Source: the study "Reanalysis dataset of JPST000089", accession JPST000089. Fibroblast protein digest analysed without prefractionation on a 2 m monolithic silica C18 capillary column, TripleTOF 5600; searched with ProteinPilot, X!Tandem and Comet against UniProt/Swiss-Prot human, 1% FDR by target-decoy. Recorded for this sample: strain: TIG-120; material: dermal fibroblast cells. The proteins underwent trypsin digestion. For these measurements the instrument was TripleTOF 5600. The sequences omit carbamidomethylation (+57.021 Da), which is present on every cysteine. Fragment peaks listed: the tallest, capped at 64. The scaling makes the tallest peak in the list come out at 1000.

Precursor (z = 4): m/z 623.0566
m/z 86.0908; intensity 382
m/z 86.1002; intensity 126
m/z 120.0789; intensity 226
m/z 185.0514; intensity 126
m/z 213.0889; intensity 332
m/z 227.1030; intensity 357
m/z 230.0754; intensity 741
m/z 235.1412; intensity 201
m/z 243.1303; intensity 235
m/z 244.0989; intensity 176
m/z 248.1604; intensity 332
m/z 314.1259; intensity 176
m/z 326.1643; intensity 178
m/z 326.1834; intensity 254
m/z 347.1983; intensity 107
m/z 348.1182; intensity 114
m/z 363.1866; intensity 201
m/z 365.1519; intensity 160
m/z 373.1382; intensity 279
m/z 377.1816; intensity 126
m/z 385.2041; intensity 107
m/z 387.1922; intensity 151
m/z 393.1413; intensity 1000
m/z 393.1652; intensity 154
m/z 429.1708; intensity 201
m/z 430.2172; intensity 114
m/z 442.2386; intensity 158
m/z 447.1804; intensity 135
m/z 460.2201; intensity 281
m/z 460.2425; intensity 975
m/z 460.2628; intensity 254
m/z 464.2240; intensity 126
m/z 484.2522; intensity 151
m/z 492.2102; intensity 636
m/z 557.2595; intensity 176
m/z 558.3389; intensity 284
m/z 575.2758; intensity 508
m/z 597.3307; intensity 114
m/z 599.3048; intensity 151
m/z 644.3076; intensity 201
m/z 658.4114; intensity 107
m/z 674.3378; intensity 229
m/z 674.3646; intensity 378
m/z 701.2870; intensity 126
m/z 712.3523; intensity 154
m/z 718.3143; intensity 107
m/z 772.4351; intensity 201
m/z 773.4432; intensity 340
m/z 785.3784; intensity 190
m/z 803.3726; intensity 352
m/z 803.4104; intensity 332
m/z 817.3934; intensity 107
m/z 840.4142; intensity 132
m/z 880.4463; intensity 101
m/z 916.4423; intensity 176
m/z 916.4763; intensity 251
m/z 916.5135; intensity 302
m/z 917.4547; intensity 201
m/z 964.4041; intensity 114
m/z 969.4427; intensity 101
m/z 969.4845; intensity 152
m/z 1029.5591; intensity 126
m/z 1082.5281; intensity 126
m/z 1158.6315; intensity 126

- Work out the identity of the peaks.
  393.14: b3
460.24: y4
230.08: b2
492.21: b4
575.28: y5
227.10: PE internal
803.37: y7
213.09: DP internal
248.16: y2
373.14: DQE internal
916.48: y8
674.34: y6
363.19: y3
785.38: y7-H2O
557.26: y5-H2O
365.15: a3
1029.56: y9
377.18: NYV internal
701.29: b6-NH3
718.31: b6

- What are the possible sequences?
  DNYVPEVSALDQEIIEVDPDTK, 99%

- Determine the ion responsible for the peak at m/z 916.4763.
  The peak at m/z 916.4763 is assigned to y8, which represents the last 8 residues (IEVDPDTK), charge 1+.

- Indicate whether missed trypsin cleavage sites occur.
  Missed cleavages: none.

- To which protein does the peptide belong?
  Small ribosomal subunit protein eS17 (RPS17, P08708), residues 82 to 103.